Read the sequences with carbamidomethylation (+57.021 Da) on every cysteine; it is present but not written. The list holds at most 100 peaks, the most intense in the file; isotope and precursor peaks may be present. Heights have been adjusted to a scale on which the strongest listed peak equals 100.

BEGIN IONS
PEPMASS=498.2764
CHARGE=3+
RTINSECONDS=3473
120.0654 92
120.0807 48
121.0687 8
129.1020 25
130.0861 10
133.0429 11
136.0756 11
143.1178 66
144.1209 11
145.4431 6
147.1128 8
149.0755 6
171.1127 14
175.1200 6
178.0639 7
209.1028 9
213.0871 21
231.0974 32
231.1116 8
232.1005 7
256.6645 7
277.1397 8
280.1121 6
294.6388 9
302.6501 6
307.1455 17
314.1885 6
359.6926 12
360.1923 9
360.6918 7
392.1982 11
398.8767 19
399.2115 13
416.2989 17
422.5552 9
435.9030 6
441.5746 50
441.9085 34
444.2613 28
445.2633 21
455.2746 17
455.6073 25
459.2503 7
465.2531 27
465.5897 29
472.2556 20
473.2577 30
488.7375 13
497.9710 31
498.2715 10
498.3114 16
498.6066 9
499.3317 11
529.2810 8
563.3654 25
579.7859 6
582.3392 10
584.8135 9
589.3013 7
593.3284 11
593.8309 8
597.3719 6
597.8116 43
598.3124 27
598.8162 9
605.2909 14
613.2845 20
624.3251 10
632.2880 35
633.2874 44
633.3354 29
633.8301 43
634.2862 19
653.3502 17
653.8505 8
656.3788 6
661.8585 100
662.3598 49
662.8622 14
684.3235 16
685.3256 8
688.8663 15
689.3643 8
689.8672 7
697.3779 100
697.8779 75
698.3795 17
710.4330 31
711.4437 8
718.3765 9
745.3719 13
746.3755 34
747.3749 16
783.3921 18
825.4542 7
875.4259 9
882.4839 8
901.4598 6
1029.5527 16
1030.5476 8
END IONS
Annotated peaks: {"147.1128": "y1 +K", "416.2989": "y3 +IR", "563.3654": "y4 +F", "710.4330": "y5 +F", "825.4542": "y6 +D", "882.4839": "y7 +G", "1029.5527": "y8 +F", "593.3284": "y9²⁺ +R", "661.8585": "y10²⁺ +H", "441.5746": "y10³⁺", "697.3779": "y11²⁺ +A", "465.2531": "y11³⁺", "171.1127": "b2 +VA", "783.3921": "b7", "392.1982": "b7²⁺", "129.1020": "y1-H2O", "130.0861": "y1-NH3", "584.8135": "y9-NH3²⁺", "653.3502": "y10-NH3²⁺", "688.8663": "y11-NH3²⁺", "143.1178": "a2", "120.0807": "F immonium", "144.1209": "a2 isotope", "441.9085": "y10³⁺ isotope", "465.5897": "y11³⁺ isotope", "593.8309": "y9²⁺ isotope", "653.8505": "y10-NH3²⁺ isotope", "662.3598": "y10²⁺ isotope", "662.8622": "y10²⁺ 2nd isotope", "689.3643": "y11-NH3²⁺ isotope", "689.8672": "y11-NH3²⁺ 2nd isotope", "697.8779": "y11²⁺ isotope", "698.3795": "y11²⁺ 2nd isotope", "1030.5476": "y8 isotope"}
Peptide: VAHRFGDFFIRK
Probability correct: 99%
Elemental formula: C71H105N21O15; Precursor error: -1.7 ppm; Observed mass: 1491.807 Da; Order not shown by the fragments: I10-R11

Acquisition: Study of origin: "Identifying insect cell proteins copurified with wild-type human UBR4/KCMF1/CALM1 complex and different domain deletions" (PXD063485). The sample derives from Trichoplusia ni. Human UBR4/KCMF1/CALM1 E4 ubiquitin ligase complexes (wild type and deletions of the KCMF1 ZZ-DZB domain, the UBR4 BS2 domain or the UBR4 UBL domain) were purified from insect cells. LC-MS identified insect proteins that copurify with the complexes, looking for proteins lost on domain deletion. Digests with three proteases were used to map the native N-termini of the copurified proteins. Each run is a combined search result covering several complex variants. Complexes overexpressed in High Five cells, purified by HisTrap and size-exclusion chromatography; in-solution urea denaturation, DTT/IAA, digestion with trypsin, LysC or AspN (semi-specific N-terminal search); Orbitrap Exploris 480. Conditions of this sample: strain: High Five cells; material: purified recombinant human UBR4/KCMF1/CALM1 complex with copurified insect proteins; extract: HisTrap affinity and size-exclusion purification. Proteolysis: trypsin. Fragmentation was carried out by HCD, with Orbitrap Exploris 480 as the instrument.